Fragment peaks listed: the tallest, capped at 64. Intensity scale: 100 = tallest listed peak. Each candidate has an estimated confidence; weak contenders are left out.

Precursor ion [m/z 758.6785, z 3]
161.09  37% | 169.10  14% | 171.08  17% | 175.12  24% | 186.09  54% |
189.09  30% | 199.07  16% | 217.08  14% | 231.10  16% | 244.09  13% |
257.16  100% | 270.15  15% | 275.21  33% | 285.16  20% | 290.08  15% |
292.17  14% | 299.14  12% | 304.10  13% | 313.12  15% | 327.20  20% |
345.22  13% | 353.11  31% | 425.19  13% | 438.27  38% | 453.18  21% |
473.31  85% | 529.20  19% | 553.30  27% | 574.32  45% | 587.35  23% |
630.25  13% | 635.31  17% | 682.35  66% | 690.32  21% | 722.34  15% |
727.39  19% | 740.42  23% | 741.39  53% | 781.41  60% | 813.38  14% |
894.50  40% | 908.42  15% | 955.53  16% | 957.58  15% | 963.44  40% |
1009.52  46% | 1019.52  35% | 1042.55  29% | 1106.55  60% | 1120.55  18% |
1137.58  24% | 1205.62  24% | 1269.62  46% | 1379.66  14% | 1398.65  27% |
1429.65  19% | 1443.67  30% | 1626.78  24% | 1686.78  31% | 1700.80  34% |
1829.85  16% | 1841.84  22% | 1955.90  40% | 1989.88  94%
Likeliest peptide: AGGVC(cam)EGTVC(pam)YSGDM(ox)LNPTKK - 0.90
Modifications: carbamidomethylation on C5, propionamide on C10 and oxidation on M15 | Chemical formula: C93H152N26O34S3 | Cleavages seen: 11 of 20 | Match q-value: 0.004 | From protein: Pyruvate carboxylase (SMACR_05967, A0A8S8ZUM7) | Position in protein: 669-689 | Protein's organism: Sordaria macrospora | Order not shown by the fragments: A1-G3, G7-V9, G13-L16, P18-T19
Ions assigned: 275.21 y2+ +KK, 473.31 y4+ +PT, 587.35 y5+ +N, 1019.52 y9+, 1106.55 y10+ +S, 1269.62 y11+ +Y, 635.31 y11++, 1443.67 y12+ +C(pam), 722.34 y12++, 1700.80 y15+ +GTV, 1829.85 y16+ +E, 1989.88 y17+ +C(cam), 186.09 b3+ +AGG, 285.16 b4+ +V, 955.53 y9-CH4SO+, 1042.55 y10-CH4SO+, 1205.62 y11-CH4SO+, 1379.66 y12-CH4SO+, 257.16 a4+, 327.20 PTK internal

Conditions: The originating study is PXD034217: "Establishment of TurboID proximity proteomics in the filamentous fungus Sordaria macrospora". The sample was sourced from Sordaria macrospora. Experimental condition: material: mycelium; medium: Sordaria Westergaard's medium with 50 nM biotin and 40 mg/L arginine; time: 4 days growth; treatment: biotin boost 10 µM, 30 min; extract: biotin affinity purification (Strep-Tactin). Cleavage enzyme: trypsin. Acquired on Q Exactive HF. Multiply charged fragments may be listed at their singly charged m/z, since the data were charge-deconvoluted.